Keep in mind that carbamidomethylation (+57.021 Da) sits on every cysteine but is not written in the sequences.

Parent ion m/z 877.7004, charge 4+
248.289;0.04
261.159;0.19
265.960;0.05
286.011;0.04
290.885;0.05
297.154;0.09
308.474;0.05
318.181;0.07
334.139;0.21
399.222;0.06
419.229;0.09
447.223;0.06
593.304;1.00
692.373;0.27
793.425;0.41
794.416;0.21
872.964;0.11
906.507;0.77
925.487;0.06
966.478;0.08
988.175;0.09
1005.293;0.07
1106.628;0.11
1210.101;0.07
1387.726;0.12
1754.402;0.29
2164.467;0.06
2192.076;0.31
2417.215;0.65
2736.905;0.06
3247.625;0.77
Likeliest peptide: LFGEVTSPLFPKPYPNNFETTTVITVPTGYR with a sodium ion in place of a proton (+21.982 Da) (unlocalised) - 0.40
Observed mass: 3506.772 Da
What each peak is:
593.304 y5
297.154 y5++
692.373 y6
793.425 y7
906.507 y8
1106.628 y10
966.478 y17++
2192.076 y19
2417.215 y21
1387.726 y24++
925.487 y24+++
988.175 y26+++
3247.625 y29
261.159 b2
318.181 b3
447.223 b4
419.229 a4
1754.402 precursor++
334.139 FGE internal
399.222 TSPL internal

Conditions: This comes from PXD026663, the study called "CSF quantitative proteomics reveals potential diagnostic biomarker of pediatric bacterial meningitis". Source species: Homo sapiens. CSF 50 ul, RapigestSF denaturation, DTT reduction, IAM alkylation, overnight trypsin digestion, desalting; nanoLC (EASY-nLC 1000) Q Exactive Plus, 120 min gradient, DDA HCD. Recorded for this sample: material: cerebrospinal fluid. The peptides come from proteins digested with trypsin. Fragments with a clear isotope pattern were recalculated as singly charged ions.